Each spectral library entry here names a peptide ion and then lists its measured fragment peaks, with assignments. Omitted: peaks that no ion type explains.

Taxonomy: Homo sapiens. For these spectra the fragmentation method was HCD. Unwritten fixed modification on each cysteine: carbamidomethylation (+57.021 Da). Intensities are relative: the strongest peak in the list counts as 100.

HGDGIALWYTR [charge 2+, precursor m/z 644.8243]
mz 110.072 abund 100 <Imm-H>
mz 136.076 abund 7 <Imm-Y>
mz 159.091 abund 8 <Imm-W>
mz 167.093 abund 6 <a2>
mz 171.113 abund 2 <internal GI>
mz 175.119 abund 9 <y1>
mz 195.088 abund 30 <b2>
mz 259.141 abund 2 <y2-NH3>
mz 276.167 abund 2 <y2>
mz 292.104 abund 6 <b3-H2O>
mz 310.115 abund 10 <b3>
mz 367.136 abund 4 <b4>
mz 422.204 abund 2 <y3-NH3>
mz 439.232 abund 3 <y3>
mz 452.226 abund 7 <a5>
mz 480.219 abund 7 <b5>
mz 551.258 abund 4 <b6>
mz 564.281 abund 2 <internal LWYT>
mz 625.305 abund 6 <y4>
mz 635.818 abund 7 <p-H2O 2+>
mz 636.322 abund 7 <p-H2O 2+ isotope>
mz 664.339 abund 3 <b7>
mz 738.391 abund 5 <y5>
mz 809.429 abund 14 <y6>
mz 850.421 abund 2 <b8>
mz 922.512 abund 2 <y7>
mz 979.536 abund 18 <y8>
mz 1094.562 abund 15 <y9>
mz 1151.584 abund 36 <y10>
Confidence: 0.99

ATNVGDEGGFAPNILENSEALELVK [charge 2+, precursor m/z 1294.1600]
mz 147.115 abund 6 <y1>
mz 186.126 abund 8 <internal NV-CO>
mz 212.106 abund 9 <internal PN>
mz 214.121 abund 6 <internal NV>
mz 216.101 abund 5 <internal TN>
mz 246.184 abund 8 <y2>
mz 269.128 abund 15 <b3-H2O>
mz 287.139 abund 24 <b3>
mz 325.191 abund 9 <internal PNI>
mz 358.213 abund 14 <a4>
mz 359.270 abund 13 <y3>
mz 386.211 abund 13 <b4>
mz 438.276 abund 5 <internal PNIL>
mz 488.315 abund 16 <y4>
mz 540.248 abund 5 <b6-H2O>
mz 541.234 abund 6 <b6-NH3>
mz 558.258 abund 7 <b6>
mz 567.322 abund 6 <internal PNILE>
mz 601.399 abund 10 <y5>
mz 669.292 abund 8 <b7-H2O>
mz 670.279 abund 10 <b7-NH3>
mz 672.438 abund 15 <y6>
mz 687.301 abund 9 <b7>
mz 727.301 abund 5 <b8-NH3>
mz 784.325 abund 10 <b9-NH3>
mz 801.475 abund 6 <y7>
mz 888.518 abund 12 <y8>
mz 920.420 abund 5 <a10>
mz 930.407 abund 9 <b10-H2O>
mz 931.396 abund 17 <b10-NH3>
mz 948.418 abund 16 <b10>
mz 1001.447 abund 15 <b11-H2O>
mz 1002.431 abund 14 <b11-NH3>
mz 1019.457 abund 19 <b11>
mz 1131.603 abund 22 <y10>
mz 1244.690 abund 30 <y11>
mz 1357.774 abund 6 <y12>
mz 1568.875 abund 100 <y14>
mz 1639.914 abund 34 <y15>
mz 1786.972 abund 6 <y16>
mz 1901.029 abund 12 <y18>
mz 2202.122 abund 5 <y21>
Confidence: 0.99

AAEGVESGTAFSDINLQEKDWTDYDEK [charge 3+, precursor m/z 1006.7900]
mz 101.071 abund 9 <Imm-Q>
mz 102.055 abund 32 <Imm-E>
mz 115.087 abund 43 <a2>
mz 120.081 abund 40 <Imm-F>
mz 129.102 abund 79 <y1-H2O>
mz 130.086 abund 25 <y1-NH3>
mz 136.075 abund 35 <Imm-Y>
mz 143.082 abund 100 <b2>
mz 147.112 abund 33 <y1>
mz 157.097 abund 10 <internal GV>
mz 169.060 abund 8 <internal EG-H2O>
mz 173.092 abund 10 <internal TA>
mz 187.071 abund 42 <internal EG>
mz 201.087 abund 28 <internal AE>
mz 201.123 abund 17 <internal VE-CO>
mz 228.134 abund 10 <internal IN>
mz 229.119 abund 9 <internal VE>
mz 258.109 abund 34 <internal QE>
mz 258.144 abund 51 <y2-H2O>
mz 268.129 abund 18 <internal EGV-H2O>
mz 272.123 abund 10 <b3>
mz 276.155 abund 44 <y2>
mz 286.140 abund 10 <internal EGV>
mz 329.144 abund 49 <b4>
mz 357.175 abund 21 <internal AEGV>
mz 391.182 abund 18 <y3>
mz 554.245 abund 43 <y4>
mz 669.277 abund 10 <y5>
mz 770.322 abund 27 <y6>
mz 956.400 abund 37 <y7>
mz 1071.424 abund 20 <y8>
mz 1199.522 abund 18 <y9>
mz 1200.532 abund 18 <y9 isotope>
mz 1328.564 abund 17 <y10>
mz 1439.599 abund 7 <y11-NH3>
Confidence: 0.99

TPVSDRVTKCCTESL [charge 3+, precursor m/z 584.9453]
mz 132.101 abund 37 <y1>
mz 133.042 abund 6 <Imm-C(cam)>
mz 169.133 abund 22 <internal PV-CO>
mz 171.112 abund 45 <a2>
mz 197.128 abund 9 <internal PV>
mz 199.107 abund 33 <b2>
mz 201.122 abund 7 <y2-H2O>
mz 219.133 abund 58 <y2>
mz 231.097 abund 6 <internal TE>
mz 298.176 abund 9 <b3>
mz 551.262 abund 100 <y14 3+>
mz 578.941 abund 6 <p-H2O 3+>
mz 652.804 abund 9 <b11 2+>
mz 694.329 abund 5 <b12-H2O 2+>
mz 703.324 abund 11 <b12 2+>
mz 719.321 abund 11 <y12-H2O 2+>
mz 728.328 abund 80 <y12 2+>
mz 759.344 abund 6 <b13-NH3 2+>
mz 767.852 abund 16 <b13 2+>
mz 768.857 abund 17 <y13-H2O 2+>
mz 777.862 abund 100 <y13 2+>
mz 802.358 abund 6 <b14-H2O 2+>
mz 811.365 abund 14 <b14 2+>
mz 817.391 abund 8 <y14-H2O 2+>
mz 817.882 abund 6 <y14-NH3 2+>
mz 826.389 abund 56 <y14 2+>
mz 856.448 abund 4 <b8>
Confidence: 0.99